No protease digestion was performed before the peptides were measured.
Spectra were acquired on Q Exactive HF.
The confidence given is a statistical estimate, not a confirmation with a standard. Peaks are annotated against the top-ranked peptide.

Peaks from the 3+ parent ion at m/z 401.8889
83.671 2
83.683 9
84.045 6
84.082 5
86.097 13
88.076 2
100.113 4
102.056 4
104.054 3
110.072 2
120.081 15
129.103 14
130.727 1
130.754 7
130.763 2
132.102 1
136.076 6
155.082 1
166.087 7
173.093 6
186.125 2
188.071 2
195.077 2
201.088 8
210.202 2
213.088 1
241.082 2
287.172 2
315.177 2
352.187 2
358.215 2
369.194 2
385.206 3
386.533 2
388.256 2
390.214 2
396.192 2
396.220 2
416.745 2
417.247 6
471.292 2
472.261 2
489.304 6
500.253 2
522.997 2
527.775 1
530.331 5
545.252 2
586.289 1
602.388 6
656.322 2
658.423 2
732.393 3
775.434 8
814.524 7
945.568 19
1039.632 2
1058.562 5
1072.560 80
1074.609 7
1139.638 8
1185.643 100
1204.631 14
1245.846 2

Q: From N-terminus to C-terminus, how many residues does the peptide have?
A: A total of 9 residues.

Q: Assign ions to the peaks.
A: b8 = 1072.560; y7 = 945.568; imm L/I = 86.097; y6 = 814.524; y8 = 1074.609; y3 = 417.247; imm E-H2O = 84.045; y4 = 530.331; imm K-NH3 = 84.082; a1 = 102.056; imm M = 104.054; b6-H2O^2+ = 385.206; b2-H2O = 241.082; y5 = 658.423; b5-H2O = 656.322; b7^2+ = 472.261; y1 = 132.102; b8-H2O^2+ = 527.775

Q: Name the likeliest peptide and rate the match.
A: {"EEMRKIREI": "almost certain"}